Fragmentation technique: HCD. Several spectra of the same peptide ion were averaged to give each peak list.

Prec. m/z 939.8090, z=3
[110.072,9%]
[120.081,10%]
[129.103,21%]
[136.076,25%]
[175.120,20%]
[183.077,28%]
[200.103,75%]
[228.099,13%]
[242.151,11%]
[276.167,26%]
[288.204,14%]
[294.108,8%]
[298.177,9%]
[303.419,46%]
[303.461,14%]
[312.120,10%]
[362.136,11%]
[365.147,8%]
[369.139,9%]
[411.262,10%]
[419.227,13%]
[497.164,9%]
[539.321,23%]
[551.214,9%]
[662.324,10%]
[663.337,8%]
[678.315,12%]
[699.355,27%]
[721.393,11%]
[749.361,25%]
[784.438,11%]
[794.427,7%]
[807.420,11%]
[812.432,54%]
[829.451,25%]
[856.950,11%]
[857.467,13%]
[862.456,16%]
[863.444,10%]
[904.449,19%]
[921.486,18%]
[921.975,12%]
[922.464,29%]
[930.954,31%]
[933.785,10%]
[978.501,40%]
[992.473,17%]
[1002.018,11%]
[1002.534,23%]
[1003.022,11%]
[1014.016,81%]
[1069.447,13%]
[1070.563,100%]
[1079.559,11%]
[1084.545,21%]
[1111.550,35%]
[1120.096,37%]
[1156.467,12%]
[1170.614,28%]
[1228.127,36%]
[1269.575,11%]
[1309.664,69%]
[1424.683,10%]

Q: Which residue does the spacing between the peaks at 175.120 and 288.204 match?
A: The residue matching the gap of 113.084 is leucine or isoleucine (L/I), residue mass 113.084.

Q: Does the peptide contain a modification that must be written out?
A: No modifications to list.

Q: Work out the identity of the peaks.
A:
- y1 +R, 175.12
- y2 +L, 288.20
- y7, 829.45
- y12^2, 721.39
- y14^2 +TA, 807.42
- y15^2 +V, 856.95
- y16^2 +E, 921.49
- y17^2 +N, 978.50
- y18^2 +A, 1014.02
- y19^2 +L, 1070.56
- y20^2 +V, 1120.10
- y21^2 +T, 1170.61
- y22^2 +D, 1228.13
- y23^2 +Y, 1309.66
- b2 +AQ, 200.10
- b6, 678.32
- y7-17, 812.43
- b2-17, 183.08
- int(QL), 242.15
- immonium Y, 136.08
- y15^2+i, 857.47
- y16^2+i, 921.98

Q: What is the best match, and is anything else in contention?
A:
1) AQYDTVLANEVTARNNLDNAVEQLR	almost certain, 99%

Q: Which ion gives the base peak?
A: Ion: y19^2. m/z: 1070.563. Corresponds to the last 19 residues (LANEVTARNNLDNAVEQLR), charge 2+.